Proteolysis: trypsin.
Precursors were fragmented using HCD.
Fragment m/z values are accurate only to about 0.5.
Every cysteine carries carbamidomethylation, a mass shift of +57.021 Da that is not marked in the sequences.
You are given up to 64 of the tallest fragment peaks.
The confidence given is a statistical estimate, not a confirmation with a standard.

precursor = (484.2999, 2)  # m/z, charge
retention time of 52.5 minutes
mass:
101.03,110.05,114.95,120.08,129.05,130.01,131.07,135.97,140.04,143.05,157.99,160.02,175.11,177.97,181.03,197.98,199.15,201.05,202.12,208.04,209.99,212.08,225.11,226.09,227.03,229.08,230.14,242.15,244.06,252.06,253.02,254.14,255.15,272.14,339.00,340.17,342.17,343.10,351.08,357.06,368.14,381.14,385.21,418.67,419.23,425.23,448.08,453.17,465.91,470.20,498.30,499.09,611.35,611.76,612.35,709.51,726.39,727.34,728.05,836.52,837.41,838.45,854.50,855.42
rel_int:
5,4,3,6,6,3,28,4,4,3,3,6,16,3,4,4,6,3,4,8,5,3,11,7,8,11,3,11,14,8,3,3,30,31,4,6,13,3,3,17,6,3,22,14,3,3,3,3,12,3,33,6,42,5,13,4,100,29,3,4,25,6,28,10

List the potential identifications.
#1 IQDLLLPR (99%)

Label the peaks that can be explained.
175.11 [y1] | 272.14 [y2] | 385.21 [y3] | 498.30 [y4] | 611.35 [y5] | 726.39 [y6] | 854.50 [y7] | 242.15 [b2] | 357.06 [b3] | 470.20 [b4] | 255.15 [y2-NH3] | 836.52 [y7-H2O] | 837.41 [y7-NH3] | 225.11 [b2-NH3] | 340.17 [b3-NH3] | 453.17 [b4-NH3] | 727.34 [y6 isotope] | 838.45 [y7-NH3 isotope] | 855.42 [y7 isotope]